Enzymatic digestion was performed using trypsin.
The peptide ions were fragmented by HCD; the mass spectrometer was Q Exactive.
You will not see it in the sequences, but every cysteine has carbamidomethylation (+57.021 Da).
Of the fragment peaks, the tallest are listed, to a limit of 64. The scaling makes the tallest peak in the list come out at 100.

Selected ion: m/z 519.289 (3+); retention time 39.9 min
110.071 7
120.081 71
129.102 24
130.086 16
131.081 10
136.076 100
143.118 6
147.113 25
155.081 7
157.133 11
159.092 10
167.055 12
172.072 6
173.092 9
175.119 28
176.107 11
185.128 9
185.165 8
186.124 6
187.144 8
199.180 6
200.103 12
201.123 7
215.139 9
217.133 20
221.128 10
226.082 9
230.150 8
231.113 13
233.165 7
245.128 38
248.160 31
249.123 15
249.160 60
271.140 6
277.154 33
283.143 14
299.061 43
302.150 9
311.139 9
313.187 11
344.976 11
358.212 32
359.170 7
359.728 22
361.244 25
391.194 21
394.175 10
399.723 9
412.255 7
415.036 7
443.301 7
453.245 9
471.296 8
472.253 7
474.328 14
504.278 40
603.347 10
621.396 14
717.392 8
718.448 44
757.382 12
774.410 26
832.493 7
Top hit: IYFTAQNPFIITK (prob. 0.99)
Intensity explained: 64%
Backbone bonds with an ion: 8 of 12
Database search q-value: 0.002
Observed mass: 1554.845 Da
Order not fixed by the main ion series: I1-Y2, F3-Q6
Peak labels:
147.113: y1
248.160: y2
361.244: y3
474.328: y4
621.396: y5
718.448: y6
359.728: y6²⁺
832.493: y7
277.154: b2
129.102: y1-H2O
130.086: y1-NH3
230.150: y2-H2O
249.160: a2
155.081: internal TA-H2O
173.092: internal TA
187.144: internal IT-CO
200.103: internal AQ
215.139: internal IT
217.133: internal PF-CO
221.128: internal FT-CO
231.113: internal FT-H2O
245.128: internal PF
249.123: internal FT
283.143: internal YF-CO
311.139: internal YF
358.212: internal PFI
359.170: internal NPF
471.296: internal PFII
472.253: internal NPFI
120.081: immonium F
136.076: immonium Y